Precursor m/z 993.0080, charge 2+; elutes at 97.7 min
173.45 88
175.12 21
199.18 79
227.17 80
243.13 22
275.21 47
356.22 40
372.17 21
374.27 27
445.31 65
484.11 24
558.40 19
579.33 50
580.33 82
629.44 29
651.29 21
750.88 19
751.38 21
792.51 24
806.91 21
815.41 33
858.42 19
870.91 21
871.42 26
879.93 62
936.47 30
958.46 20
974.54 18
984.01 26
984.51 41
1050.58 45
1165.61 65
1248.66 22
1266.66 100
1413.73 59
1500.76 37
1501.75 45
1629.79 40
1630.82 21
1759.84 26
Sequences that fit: {"ILEESFTDEEYAIAVKK": "confident"}
Precursor error: -1.3 ppm
Matched intensity: 74%
Backbone bonds with an ion: 14 of 16
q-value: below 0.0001
Neutral mass: 1984.001 Da
Stretches of unproven order: none
Identified fragments:
199.18,a2
227.17,b2
243.13,int LE
275.21,y2
356.22,b3
372.17,int LEE
374.27,y3
445.31,y4
558.40,y5
629.44,y6
750.88,y13(2+)
751.38,y13(2+)+i
792.51,y7
815.41,y14(2+)
870.91,y15-H2O(2+)
871.42,y15-NH3(2+)
879.93,y15(2+)
936.47,y16(2+)
984.01,precursor-H2O(2+)
984.51,precursor-NH3(2+)
1050.58,y9
1165.61,y10
1248.66,y11-H2O
1266.66,y11
1413.73,y12
1500.76,y13
1501.75,y13+i
1629.79,y14

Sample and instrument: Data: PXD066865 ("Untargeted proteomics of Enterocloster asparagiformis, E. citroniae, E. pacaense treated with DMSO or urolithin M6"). The peptides come from proteins digested with trypsin. What were the spectra measured on? Orbitrap Fusion.